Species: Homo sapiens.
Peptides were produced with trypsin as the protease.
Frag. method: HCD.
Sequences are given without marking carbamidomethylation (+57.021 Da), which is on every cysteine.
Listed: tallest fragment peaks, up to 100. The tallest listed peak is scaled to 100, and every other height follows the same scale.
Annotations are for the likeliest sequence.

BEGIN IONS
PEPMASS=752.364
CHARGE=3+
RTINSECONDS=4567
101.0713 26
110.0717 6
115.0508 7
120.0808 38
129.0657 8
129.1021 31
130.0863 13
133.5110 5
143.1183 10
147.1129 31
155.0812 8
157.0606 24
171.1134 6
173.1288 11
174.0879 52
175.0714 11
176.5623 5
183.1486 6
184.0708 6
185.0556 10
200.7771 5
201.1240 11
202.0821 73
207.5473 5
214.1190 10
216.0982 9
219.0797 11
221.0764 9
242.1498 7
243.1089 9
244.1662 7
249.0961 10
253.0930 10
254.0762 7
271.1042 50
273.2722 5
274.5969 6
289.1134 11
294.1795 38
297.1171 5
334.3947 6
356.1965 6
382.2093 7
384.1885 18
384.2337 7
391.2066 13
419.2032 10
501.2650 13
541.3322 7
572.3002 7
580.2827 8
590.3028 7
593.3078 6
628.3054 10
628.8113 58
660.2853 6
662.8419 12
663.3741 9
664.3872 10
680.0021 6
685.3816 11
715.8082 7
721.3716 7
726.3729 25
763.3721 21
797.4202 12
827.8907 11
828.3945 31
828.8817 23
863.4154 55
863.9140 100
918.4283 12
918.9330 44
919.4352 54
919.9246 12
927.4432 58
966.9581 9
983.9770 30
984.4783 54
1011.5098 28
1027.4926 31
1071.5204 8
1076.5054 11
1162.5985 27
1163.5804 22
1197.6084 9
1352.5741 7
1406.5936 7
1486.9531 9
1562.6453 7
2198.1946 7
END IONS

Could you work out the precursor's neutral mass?
Using (m/z − 1.00728) × 3, the mass is 2254.070 Da.

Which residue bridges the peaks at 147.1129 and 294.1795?
Between the peaks lies a gap of 147.0666, matching phenylalanine (F), for which the residue mass is 147.0684.

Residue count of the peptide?
Its length is 19 residues.

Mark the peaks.
147.1129 y1+ +K; 294.1795 y2+ +F; 663.3741 y5+ +QQI; 763.3721 y12++; 827.8907 y13++ +E; 863.4154 y14++ +A; 927.4432 y15++ +Q; 983.9770 y16++ +L; 1027.4926 y17++ +S; 202.0821 b2+ +NS; 289.1134 b3+ +S; 129.1021 y1-H2O+; 130.0863 y1-NH3+; 918.4283 y15-H2O++; 918.9330 y15-NH3++; 184.0708 b2-H2O+; 185.0556 b2-NH3+; 271.1042 b3-H2O+; 384.1885 b4-H2O+; 174.0879 a2+; 101.0713 imm Q; 120.0808 imm F; 863.9140 y14++ isotope; 919.4352 y15-NH3++ isotope; 984.4783 y16++ isotope

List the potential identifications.
NSSLQAESDFQRNDQQIFK, probability 99%